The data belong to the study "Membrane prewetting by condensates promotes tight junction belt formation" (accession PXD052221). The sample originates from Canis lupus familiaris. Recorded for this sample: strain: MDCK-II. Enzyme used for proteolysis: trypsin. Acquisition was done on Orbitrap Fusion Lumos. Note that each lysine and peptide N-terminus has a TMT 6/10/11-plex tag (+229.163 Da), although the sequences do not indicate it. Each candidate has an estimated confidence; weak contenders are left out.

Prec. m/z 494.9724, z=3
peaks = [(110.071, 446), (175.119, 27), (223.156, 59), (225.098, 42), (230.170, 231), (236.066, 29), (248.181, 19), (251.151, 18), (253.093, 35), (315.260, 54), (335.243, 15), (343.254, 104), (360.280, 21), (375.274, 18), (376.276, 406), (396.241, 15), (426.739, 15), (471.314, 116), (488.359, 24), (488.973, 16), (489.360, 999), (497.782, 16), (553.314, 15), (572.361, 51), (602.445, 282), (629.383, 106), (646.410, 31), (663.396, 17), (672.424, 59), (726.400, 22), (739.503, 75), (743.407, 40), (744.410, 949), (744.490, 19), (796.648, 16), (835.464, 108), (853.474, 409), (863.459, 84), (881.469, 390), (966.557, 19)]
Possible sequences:
* LQTGDHILK, 99%
Calculated mass: 1481.8972 Da
Precursor error: -1.2 ppm
Identified fragments: 110.07 [immonium H], 223.16 [internal HI-CO], 225.10 [internal DH-CO], 230.17 [cleaved tag], 251.15 [internal HI], 253.09 [internal DH], 315.26 [a1], 343.25 [b1], 376.28 [y1], 471.31 [b2], 488.97 [parent-H2O+++], 489.36 [y2], 497.78 [b7++], 572.36 [b3], 602.45 [y3], 629.38 [b4], 726.40 [b5-H2O], 739.50 [y4], 744.41 [b5], 853.47 [a6], 863.46 [b6-H2O], 881.47 [b6]